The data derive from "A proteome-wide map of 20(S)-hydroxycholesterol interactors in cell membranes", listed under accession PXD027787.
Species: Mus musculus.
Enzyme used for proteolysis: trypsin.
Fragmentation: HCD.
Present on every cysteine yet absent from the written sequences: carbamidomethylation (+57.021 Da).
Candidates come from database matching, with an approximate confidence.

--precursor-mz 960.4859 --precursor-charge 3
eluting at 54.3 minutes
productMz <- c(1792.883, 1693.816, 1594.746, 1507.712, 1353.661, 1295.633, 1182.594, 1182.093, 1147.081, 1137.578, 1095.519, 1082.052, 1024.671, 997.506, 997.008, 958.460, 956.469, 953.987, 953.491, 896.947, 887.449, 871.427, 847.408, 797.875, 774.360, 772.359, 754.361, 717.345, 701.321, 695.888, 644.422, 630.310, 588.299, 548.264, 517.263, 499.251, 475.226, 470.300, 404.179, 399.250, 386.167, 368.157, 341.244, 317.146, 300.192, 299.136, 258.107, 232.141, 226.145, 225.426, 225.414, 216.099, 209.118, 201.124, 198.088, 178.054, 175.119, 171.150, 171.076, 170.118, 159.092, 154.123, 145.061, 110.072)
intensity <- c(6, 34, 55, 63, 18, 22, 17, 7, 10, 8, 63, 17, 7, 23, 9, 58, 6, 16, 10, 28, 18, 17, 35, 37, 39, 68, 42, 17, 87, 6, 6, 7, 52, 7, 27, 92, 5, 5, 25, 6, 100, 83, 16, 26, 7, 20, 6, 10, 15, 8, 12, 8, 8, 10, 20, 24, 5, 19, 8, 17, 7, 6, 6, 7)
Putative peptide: (+43.01)-TATSLAEGLSLVVSPDSIHSVAPENEGR (high)
Elemental formula: C121H199N35O46; Error: +1.7 ppm; Explained intensity: 80%; Backbone bonds with an ion: 23 of 27; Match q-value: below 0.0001; From protein: Transmembrane protein 43 (Tmem43, Q9DBS1); Observed mass: 2878.436 Da; Order not fixed by the main ion series: P15-D16, S17-I18, P23-E24, N25-E26
Fragment ions: b(4)-H2O+ (386.167), b(5)-H2O+ (499.251), y(6)+ (701.321), y(7)+ (772.359), y(10)+ (1095.519), y(14)+ (1507.712), y(9)+ (958.460), y(15)+ (1594.746), b(6)+ (588.299), y(14)++ (754.361), b(8)+ (774.360), y(15)++ (797.875), y(16)++ (847.408), y(16)+ (1693.816), y(17)++ (896.947), b(5)+ (517.263), b(3)+ (317.146), b(4)+ (404.179), y(12)+ (1295.633), b(3)-H2O+ (299.136), b(2)-H2O+ (198.088), b(9)+ (887.449), y(21)++ (1082.052), y(8)+ (871.427), y(23)++ iso1 (1182.594), b(7)+ (717.345), y(18)++ iso1 (953.987), int. SL (201.124), y(18)++ (953.491), y(2)+ (232.141), y(19)++ (997.008), b(2)+ (216.099), y(22)-H2O++ (1137.578), y(23)++ (1182.093), imm. H (110.072), int. SLV (300.192), y(10)++ (548.264), y(17)+ (1792.883), b(1)+ (145.061), b(10)-H2O+ (956.469), int. AEG (258.107), y(1)+ (175.119), y(4)+ (475.226)